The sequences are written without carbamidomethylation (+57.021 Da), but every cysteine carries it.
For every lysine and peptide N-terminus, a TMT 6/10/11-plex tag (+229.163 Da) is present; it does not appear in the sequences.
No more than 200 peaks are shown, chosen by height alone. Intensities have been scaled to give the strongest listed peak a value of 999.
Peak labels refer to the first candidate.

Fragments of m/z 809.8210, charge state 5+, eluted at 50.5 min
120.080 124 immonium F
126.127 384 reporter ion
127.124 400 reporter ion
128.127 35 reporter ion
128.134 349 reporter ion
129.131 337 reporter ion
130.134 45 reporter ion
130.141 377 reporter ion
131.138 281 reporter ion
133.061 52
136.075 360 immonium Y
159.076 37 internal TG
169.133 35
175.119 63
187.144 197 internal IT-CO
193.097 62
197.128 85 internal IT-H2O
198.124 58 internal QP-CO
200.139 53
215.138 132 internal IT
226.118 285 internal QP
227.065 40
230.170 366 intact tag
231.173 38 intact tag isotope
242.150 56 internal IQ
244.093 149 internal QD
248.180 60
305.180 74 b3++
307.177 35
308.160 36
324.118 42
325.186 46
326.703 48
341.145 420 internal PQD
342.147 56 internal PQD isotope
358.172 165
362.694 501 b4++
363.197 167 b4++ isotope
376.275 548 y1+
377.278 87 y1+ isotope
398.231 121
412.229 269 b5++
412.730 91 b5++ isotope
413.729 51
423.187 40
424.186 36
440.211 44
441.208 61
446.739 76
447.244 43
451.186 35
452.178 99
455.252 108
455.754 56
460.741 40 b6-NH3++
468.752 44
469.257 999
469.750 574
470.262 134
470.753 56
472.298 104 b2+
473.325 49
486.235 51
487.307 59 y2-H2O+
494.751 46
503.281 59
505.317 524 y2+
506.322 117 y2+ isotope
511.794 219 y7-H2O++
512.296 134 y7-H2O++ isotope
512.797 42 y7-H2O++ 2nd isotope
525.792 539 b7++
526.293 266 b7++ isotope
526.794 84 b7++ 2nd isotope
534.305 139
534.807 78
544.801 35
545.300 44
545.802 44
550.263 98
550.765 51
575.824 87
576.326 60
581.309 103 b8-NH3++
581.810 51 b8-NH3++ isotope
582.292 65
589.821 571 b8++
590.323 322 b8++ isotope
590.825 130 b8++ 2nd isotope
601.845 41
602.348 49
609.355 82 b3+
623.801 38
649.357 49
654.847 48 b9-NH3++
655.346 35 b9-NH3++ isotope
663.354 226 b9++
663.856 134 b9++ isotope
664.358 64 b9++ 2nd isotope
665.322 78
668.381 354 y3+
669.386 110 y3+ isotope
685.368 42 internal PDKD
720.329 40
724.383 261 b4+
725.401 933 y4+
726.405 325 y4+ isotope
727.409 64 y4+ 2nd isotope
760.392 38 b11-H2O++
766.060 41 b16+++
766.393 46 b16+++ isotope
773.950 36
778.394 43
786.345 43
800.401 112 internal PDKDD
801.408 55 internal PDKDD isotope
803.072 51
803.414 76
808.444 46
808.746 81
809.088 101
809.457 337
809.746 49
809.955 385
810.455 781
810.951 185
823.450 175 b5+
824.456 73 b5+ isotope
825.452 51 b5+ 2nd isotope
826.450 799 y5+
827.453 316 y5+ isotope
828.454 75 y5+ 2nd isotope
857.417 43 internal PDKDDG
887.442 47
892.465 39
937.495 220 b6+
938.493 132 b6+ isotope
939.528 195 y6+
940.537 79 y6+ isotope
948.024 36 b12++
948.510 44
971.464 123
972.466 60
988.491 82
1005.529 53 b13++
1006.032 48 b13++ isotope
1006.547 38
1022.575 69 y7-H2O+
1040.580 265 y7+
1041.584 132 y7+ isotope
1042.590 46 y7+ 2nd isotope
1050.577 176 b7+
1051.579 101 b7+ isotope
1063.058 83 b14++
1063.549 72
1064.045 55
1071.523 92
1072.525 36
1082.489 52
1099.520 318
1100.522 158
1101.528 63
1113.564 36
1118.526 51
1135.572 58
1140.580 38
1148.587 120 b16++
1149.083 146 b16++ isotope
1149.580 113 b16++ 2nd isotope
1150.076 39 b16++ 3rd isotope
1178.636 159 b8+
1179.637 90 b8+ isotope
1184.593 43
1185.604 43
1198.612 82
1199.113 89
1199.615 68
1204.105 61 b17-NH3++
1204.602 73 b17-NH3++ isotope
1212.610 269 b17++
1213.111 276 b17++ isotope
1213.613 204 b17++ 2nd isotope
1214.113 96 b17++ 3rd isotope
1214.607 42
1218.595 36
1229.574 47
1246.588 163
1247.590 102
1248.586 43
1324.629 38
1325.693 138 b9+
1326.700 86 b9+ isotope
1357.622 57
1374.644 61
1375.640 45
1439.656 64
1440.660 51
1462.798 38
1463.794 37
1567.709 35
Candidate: LEHDVNIQFPDKDDGNQPQDQITITGYEK (confidence 0.99)
PTMs: only the fixed ones; Formula: C169[13C]12H281N42[15N]3O59; Monoisotopic mass: 4044.0685 Da; Mass error: +0.0 ppm; Share of listed intensity explained: 65%; Organism: Homo sapiens; Observed mass: 4044.069 Da; Residues whose order the peaks leave open: L1-E2, P10-K12, G15-N16, P18-I22

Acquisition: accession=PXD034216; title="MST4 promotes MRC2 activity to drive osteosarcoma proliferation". Taxon: Homo sapiens. Recorded for this sample: strain: SaOS-2; material: osteosarcoma cells; tmt mix: MST4 overexpression and empty vector control, three replicates each. Enzymatic digestion was performed using trypsin. Instrument: Orbitrap Fusion (fragmentation by HCD).